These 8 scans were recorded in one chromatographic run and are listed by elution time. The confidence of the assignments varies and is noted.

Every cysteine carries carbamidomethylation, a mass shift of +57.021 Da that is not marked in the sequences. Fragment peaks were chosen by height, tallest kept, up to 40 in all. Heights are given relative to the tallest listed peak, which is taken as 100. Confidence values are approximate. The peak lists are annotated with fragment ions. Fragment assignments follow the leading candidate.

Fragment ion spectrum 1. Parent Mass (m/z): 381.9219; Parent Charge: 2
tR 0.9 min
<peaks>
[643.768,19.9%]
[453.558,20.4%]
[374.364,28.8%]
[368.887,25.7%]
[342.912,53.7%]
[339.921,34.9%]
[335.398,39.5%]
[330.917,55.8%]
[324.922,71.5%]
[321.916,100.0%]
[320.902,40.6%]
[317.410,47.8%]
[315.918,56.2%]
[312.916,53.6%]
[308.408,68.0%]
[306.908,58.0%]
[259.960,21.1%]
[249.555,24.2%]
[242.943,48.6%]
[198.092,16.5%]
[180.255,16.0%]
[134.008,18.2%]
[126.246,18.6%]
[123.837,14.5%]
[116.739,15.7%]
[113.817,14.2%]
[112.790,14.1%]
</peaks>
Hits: not identified

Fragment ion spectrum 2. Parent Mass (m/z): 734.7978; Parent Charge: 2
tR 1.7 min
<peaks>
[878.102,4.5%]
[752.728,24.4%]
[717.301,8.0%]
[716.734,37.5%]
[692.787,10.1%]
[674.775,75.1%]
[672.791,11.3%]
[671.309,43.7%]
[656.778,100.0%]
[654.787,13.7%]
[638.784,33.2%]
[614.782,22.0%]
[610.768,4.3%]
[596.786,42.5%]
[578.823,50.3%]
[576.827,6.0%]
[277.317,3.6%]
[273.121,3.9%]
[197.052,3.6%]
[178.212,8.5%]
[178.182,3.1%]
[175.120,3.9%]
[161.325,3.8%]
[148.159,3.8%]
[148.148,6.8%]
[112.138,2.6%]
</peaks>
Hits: not identified

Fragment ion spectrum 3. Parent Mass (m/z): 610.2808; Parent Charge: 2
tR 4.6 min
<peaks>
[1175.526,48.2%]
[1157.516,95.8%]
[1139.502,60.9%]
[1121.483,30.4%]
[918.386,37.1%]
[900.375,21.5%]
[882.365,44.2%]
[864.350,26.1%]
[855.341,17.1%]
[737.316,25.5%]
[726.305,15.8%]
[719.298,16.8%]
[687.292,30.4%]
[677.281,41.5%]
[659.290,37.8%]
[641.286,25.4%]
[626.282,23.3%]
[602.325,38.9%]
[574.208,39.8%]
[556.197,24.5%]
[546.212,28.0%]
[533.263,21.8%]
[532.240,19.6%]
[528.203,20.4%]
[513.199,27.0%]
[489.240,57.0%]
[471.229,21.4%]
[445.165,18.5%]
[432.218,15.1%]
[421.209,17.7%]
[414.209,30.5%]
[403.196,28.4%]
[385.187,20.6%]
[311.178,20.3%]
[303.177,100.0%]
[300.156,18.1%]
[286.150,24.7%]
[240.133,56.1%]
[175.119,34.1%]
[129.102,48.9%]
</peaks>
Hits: unidentified

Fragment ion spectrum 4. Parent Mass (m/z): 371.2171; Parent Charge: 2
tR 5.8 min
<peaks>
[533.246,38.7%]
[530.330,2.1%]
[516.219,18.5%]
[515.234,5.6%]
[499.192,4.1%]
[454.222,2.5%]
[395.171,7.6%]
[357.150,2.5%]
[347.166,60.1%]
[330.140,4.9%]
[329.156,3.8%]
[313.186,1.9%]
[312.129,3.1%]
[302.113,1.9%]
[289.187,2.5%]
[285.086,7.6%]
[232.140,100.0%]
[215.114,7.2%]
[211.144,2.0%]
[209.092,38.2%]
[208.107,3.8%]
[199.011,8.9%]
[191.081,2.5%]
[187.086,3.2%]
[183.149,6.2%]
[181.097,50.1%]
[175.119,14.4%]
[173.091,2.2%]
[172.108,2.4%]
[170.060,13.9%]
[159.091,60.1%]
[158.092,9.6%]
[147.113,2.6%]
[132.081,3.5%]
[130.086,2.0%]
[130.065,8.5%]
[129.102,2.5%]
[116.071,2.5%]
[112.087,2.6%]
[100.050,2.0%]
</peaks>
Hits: unknown

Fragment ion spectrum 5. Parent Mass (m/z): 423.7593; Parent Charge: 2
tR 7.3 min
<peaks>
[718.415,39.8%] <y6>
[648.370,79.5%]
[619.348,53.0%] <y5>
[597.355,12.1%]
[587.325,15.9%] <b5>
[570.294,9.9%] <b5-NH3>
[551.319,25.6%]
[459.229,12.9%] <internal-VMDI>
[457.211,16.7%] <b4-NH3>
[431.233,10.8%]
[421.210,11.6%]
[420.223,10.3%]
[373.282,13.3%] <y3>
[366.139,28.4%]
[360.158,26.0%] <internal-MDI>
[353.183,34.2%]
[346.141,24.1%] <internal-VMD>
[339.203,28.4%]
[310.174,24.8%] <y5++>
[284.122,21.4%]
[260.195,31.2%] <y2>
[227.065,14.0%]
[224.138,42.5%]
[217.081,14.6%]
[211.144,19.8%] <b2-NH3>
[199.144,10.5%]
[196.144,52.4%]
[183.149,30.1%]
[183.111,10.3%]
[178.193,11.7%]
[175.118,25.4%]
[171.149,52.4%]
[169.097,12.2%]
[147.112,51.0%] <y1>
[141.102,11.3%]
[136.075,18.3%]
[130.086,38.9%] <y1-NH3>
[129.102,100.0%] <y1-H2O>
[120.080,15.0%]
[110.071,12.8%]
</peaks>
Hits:
#1 KVMDILK [moderate, 80%]
#2 KVIMDLK [very low, 10%]
The evidence is split between these peptides.

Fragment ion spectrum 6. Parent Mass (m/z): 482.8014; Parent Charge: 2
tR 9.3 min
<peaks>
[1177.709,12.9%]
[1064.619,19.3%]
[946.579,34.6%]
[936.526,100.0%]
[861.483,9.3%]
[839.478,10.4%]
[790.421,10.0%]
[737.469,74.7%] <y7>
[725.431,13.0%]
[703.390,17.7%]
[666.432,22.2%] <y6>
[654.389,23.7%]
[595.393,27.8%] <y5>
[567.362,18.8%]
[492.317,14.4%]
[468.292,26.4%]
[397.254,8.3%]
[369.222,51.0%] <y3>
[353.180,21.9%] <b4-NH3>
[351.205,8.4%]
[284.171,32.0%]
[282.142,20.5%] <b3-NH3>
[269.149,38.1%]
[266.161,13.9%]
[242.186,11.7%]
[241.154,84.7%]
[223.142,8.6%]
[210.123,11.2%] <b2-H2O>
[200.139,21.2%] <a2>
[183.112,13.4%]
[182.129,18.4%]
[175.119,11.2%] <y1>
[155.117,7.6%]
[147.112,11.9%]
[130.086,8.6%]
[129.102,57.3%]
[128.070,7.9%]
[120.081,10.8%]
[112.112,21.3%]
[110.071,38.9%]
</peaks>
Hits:
#1 QVAALLPPR [high, 95%]

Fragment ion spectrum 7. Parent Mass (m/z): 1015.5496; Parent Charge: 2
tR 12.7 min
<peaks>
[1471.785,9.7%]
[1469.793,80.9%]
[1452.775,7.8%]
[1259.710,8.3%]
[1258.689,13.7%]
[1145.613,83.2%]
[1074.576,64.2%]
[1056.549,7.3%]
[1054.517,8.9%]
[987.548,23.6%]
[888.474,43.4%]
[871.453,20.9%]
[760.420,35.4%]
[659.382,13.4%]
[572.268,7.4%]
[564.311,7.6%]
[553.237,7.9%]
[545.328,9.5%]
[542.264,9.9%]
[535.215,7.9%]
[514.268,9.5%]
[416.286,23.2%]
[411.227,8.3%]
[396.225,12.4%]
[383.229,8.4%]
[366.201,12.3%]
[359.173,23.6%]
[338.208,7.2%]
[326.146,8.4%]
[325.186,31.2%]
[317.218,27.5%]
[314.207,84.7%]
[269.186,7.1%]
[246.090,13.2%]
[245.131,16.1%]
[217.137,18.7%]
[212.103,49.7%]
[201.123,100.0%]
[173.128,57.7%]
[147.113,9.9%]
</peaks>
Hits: no peptide assigned

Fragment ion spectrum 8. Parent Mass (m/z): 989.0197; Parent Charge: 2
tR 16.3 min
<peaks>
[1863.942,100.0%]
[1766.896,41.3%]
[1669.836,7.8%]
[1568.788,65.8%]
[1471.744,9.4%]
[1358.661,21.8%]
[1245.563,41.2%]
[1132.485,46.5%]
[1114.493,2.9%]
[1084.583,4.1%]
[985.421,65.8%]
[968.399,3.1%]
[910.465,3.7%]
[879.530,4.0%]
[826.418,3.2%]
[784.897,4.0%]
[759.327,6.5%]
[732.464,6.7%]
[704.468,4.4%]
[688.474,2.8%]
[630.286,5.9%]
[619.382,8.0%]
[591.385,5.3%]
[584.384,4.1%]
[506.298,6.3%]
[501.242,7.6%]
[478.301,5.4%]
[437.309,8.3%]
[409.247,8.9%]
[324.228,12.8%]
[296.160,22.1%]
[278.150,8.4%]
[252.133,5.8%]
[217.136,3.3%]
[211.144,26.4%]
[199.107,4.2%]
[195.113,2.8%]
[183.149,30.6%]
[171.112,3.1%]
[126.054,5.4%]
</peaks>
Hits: none found

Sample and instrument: Proteins were proteolysed with trypsin. Note that the instrument was Orbitrap Fusion Lumos.